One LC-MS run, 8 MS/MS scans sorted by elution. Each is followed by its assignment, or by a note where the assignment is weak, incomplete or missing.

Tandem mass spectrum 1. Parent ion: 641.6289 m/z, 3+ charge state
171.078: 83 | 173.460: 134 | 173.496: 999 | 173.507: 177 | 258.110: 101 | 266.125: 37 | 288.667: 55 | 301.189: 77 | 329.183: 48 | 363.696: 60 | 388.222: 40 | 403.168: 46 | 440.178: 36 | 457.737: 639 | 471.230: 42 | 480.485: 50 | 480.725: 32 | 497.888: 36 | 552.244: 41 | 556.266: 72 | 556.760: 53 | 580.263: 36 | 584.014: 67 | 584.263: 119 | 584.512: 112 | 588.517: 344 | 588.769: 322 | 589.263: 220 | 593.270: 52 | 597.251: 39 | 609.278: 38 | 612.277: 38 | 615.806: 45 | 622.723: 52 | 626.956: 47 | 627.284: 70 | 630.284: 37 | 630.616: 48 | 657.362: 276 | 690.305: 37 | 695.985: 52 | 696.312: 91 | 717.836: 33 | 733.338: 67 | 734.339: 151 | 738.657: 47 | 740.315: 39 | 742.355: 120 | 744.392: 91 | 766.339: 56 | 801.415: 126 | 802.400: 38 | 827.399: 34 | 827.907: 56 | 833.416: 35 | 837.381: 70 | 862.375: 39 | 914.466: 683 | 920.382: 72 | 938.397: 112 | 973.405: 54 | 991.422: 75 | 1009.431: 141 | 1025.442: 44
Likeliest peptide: DGPP(ox)GPP(ox)GSSGAP(ox)GSP(ox)GVSGPK
Match probability: 35%
Lower-ranked matches: none
Measured neutral mass: 1921.865 Da
Identified fragments: y3 +GPK (301.189), y4 +S (388.222), y7 +P(ox)GV (657.362), y7^2 (329.183), y8 +S (744.392), y9 +G (801.415), y10 +P(ox) (914.466), y10^2 (457.737), y17^2 (742.355), y19^2 +P(ox)G (827.399), b5 (440.178), b11 (938.397), b12 +A (1009.431), y8-18^2 (363.696), b11-18 (920.382), b12-18 (991.422), int(P(ox)GS) (258.110), y19^2+i (827.907)

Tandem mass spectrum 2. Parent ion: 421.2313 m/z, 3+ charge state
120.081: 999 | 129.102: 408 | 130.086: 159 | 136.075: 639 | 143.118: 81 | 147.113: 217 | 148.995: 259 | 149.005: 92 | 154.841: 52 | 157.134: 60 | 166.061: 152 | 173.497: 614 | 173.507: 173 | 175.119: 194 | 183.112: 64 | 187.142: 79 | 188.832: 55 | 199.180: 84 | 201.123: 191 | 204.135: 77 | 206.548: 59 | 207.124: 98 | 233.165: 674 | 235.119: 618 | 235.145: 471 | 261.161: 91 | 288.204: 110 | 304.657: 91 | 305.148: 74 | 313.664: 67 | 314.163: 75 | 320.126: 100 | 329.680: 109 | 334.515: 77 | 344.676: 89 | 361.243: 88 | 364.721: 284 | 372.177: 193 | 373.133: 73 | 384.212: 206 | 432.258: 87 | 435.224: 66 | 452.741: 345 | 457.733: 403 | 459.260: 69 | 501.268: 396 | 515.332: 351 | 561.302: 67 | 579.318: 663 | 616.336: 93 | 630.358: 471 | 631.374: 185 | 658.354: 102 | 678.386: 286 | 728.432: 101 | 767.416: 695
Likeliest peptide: FLPHHN(deam)NLLR
Match probability: 98%
Lower-ranked matches: none
PTMs: deamidation on N6
Molecular formula: C58H88N18O14
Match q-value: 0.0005
Measured neutral mass: 1260.672 Da
Residues the ladder does not order: F1-L2, N7-L8
Identified fragments: y1 +R (175.119), y2 +L (288.204), y4 +NL (515.332), y5 +N(deam) (630.358), y6 +H (767.416), y6^2 (384.212), y7^2 +H (452.741), y8^2 +P (501.268), y8^3 (334.515), b2 +FL (261.161), a2 (233.165), int(PHH) (372.177), immonium F (120.081)

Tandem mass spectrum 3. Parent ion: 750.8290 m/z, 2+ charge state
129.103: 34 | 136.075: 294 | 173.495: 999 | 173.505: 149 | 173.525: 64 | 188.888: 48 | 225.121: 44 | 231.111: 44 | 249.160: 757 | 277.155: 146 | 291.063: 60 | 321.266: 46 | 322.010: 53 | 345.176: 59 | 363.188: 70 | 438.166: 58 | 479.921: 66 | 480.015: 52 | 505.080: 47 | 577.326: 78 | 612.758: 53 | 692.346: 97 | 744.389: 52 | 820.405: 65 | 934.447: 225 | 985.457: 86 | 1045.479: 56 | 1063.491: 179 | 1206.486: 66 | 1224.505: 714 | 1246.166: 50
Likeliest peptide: YIC(cm)ENQDTIS(fo)TK
Match probability: 70%
Lower-ranked matches: YIC(cm)ENQDTIST(fo)K (20%)
Measured neutral mass: 1499.643 Da
Identified fragments for the leading candidate: y3 +S(fo)TK (363.188), y6 +DTI (692.346), y7 +Q (820.405), y8 +N (934.447), y9 +E (1063.491), y10 +C(cm) (1224.505), y10^2 (612.758), b2 +YI (277.155), b3 +C(cm) (438.166), y1-18 (129.103), y3-18 (345.176), y9-18 (1045.479), y10-18 (1206.486), a2 (249.160), int(C(cm)E) (291.063), immonium Y (136.075)

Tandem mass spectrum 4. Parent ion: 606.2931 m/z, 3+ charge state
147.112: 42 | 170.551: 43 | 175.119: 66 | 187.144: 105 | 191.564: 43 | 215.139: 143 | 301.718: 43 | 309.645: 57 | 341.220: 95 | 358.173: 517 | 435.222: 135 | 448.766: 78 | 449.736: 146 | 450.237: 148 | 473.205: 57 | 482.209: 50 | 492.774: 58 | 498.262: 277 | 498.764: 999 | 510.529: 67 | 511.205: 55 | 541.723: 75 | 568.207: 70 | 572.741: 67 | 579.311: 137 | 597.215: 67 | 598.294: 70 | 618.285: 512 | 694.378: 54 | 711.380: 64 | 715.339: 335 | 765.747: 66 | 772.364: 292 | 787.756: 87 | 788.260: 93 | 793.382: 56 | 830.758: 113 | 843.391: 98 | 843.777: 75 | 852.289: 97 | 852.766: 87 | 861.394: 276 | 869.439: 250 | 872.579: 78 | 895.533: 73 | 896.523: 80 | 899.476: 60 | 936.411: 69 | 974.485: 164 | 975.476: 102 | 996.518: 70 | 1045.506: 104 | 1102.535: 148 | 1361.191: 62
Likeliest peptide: GPPGPMGPP(ox)GLAGPP(ox)GESGR
Match probability: 15%
Lower-ranked matches: GPP(ox)GPMGPPGLAGPP(ox)GESGR (15%)
Measured neutral mass: 1815.857 Da
Identified fragments for the leading candidate: y1 +R (175.119), y6 (618.285), y6^2 (309.645), y7 +P (715.339), y7^2 (358.173), y8 +G (772.364), y9 +A (843.391), b10 (861.394), b11 +L (974.485), b12 +A (1045.506), b13 +G (1102.535)

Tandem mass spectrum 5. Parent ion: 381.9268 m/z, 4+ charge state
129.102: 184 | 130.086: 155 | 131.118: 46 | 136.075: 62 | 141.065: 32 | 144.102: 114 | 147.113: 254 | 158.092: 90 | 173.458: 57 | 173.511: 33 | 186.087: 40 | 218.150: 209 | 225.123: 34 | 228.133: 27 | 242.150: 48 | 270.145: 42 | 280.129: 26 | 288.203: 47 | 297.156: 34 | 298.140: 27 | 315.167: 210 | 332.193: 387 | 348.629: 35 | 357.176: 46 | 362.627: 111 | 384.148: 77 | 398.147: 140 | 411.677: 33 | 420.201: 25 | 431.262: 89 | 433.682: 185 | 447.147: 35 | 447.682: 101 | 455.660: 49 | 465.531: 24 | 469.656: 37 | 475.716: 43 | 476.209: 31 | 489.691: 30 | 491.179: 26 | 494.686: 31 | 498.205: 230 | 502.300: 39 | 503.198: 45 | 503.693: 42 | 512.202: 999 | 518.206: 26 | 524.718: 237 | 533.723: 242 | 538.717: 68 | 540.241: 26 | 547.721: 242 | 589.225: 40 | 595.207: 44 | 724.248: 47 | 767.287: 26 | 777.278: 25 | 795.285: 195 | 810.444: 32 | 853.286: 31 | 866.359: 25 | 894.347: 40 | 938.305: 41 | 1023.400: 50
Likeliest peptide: LQDAEEAVEAVNAK with a calcium ion in place of two protons (+37.947 Da); the site is not settled
Match probability: 90%
Lower-ranked matches: none
Measured neutral mass: 1523.678 Da
Identified fragments: y1 +K (147.113), y2 +A (218.150), y3 +N (332.193), y4 +V (431.262), y5 +A (502.300), b2 +LQ (242.150), b3 +D (357.176), b5 +AE(ca) (595.207), b6 +E (724.248), b7 +A (795.285), b8 +V (894.347), b9 +E (1023.400), y1-18 (129.102), y1-17 (130.086), y3-17 (315.167), y10-18^2 (540.241), b2-17 (225.123), b7-18 (777.278), a7 (767.287), a8 (866.359)

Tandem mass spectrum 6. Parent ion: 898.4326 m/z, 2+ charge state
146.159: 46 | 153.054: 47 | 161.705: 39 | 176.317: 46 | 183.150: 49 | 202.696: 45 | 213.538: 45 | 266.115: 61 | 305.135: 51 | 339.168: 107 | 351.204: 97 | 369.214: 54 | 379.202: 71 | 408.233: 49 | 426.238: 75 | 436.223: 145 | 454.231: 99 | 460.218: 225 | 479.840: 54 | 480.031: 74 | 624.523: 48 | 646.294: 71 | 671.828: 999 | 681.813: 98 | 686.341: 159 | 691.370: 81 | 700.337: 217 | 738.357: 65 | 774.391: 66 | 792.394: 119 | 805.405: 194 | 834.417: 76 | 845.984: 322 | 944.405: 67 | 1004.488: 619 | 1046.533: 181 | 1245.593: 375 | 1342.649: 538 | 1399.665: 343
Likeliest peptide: EGPLGPP(ox)GAP(ox)GFGGLP(ox)GDR
Match probability: 40%
Lower-ranked matches: none
Measured neutral mass: 1794.851 Da
Identified fragments: y4 (460.218), y8 (834.417), y10 +P(ox)G (1004.488), y13 +P(ox)GA (1245.593), y14 +P (1342.649), y14^2 (671.828), y15 +G (1399.665), y15^2 (700.337), y17^2 +PL (805.405), b5 (454.231), b9 (792.394), b3-18 (266.115), b4-18 (379.202), b5-18 (436.223), a5 (426.238), int(PP(ox)GA) (339.168)

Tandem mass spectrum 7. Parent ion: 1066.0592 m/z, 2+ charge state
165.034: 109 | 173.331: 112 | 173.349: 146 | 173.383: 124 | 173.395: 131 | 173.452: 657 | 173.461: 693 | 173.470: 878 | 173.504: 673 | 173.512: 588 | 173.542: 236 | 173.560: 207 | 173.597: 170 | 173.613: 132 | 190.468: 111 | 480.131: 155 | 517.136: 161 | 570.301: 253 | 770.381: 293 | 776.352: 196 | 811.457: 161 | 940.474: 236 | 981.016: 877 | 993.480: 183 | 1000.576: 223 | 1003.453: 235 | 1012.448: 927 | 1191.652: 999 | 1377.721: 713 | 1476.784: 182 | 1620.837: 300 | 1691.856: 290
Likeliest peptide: GLP(ox)GVAGSVGEP(ox)GPLGIAGPP(ox)GAR
Match probability: 35%
Lower-ranked matches: none
Measured neutral mass: 2130.104 Da
Identified fragments: y6 (570.301), y13 (1191.652), y16 +VGE (1476.784), y18 +GS (1620.837), y22^2 (981.016), b11 (940.474)

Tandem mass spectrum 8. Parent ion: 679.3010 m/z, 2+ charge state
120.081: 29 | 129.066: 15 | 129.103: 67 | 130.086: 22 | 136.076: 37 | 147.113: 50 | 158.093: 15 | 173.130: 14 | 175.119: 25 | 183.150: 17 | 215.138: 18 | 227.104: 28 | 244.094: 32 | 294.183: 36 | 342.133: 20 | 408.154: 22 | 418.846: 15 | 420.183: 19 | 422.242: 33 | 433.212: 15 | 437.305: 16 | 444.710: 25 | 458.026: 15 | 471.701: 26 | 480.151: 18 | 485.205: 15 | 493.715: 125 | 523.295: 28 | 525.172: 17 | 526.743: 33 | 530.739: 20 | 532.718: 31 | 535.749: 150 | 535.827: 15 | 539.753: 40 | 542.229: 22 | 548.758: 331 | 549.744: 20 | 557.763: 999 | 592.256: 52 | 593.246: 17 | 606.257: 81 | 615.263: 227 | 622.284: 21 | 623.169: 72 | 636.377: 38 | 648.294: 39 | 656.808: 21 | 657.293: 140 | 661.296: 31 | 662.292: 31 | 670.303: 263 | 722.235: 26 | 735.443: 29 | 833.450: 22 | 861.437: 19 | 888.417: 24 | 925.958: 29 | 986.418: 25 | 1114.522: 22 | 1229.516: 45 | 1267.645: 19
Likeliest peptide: GADPEDVITGAFK and a calcium ion in place of two protons (+37.947 Da), position not fixed by the fragments
Match probability: 90%
Lower-ranked matches: none
Measured neutral mass: 1356.587 Da
Identified fragments: y1 +K (147.113), y2 +F (294.183), y4 +GA (422.242), y5 +T (523.295), y6 +I (636.377), y7 +V (735.443), y8 +D(ca) (888.417), y8^2 (444.710), y10 +PE (1114.522), y10^2 (557.763), y11 +D (1229.516), y11^2 (615.263), b2 +GA (129.066), b3 +D (244.094), b6 +PED(ca) (623.169), b7 +V (722.235), y1-18 (129.103), y1-17 (130.086), y10-18^2 (548.758), y11-18^2 (606.257), precursor-18^2 (670.303), int(IT) (215.138), int(PE) (227.104), int(DPE) (342.133), immonium F (120.081)

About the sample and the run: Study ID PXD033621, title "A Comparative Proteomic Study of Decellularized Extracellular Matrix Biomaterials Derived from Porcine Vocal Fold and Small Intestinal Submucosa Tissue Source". Species: Sus scrofa. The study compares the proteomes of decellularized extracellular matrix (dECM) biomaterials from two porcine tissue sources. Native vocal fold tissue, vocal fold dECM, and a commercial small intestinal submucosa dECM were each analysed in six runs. Protease for the digest: trypsin. Note that the instrument was Orbitrap Fusion.